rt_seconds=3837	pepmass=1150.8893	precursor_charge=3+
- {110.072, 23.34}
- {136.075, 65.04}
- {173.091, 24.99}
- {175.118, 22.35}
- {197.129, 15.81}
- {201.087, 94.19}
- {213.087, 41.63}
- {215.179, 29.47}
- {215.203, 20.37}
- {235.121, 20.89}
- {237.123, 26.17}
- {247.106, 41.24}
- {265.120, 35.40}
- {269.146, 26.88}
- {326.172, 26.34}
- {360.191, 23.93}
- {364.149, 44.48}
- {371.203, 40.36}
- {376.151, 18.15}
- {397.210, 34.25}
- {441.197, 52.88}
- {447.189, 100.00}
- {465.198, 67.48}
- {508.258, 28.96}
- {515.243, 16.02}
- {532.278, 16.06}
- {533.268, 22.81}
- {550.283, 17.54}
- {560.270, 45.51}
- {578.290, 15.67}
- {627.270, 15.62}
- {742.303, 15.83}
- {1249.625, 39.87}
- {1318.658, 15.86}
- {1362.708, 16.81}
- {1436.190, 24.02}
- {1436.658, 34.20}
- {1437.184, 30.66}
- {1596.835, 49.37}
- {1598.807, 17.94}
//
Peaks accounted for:
  447.189 b4-H2O
  201.087 b2
  465.198 b4
  136.075 immonium Y
  441.197 internal PDLD
  1596.835 y14
  560.270 b5-H2O
  364.149 b3
  213.087 internal PD
  247.106 internal YT-H2O
  371.203 y3
  1249.625 y11
  265.120 internal YT
  508.258 y4
  326.172 internal LPD
  237.123 internal YT-CO
  173.091 a2
  1436.190 y25 2+
  110.072 immonium H
  1362.708 y12
  742.303 internal PDLDWD
Candidate: AEYTLPDLDWDYGALEPHISGQINELHHSK selected as M+2 - 0.90
PTMs: none
Calculated mass: 3447.6371 Da
Cleavages seen: 9 of 29
From protein: Superoxide dismutase [Fe] (sodB, P9WGE7)
Species: Mycobacterium tuberculosis
Observed mass: 3449.646 Da (M+2 peak)
Stretches of unproven order: A1-E2, P6-E16, P17-H18, S20-L26, H28-K30

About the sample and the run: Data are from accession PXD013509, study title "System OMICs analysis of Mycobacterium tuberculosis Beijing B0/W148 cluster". The biological material was derived from Mycobacterium tuberculosis. Sample details: material: cells; medium: Middlebrook 7H9 with OADC; extract: whole-cell lysate, in-gel trypsin digest. Protease for the digest: trypsin. The spectra were recorded on Q Exactive.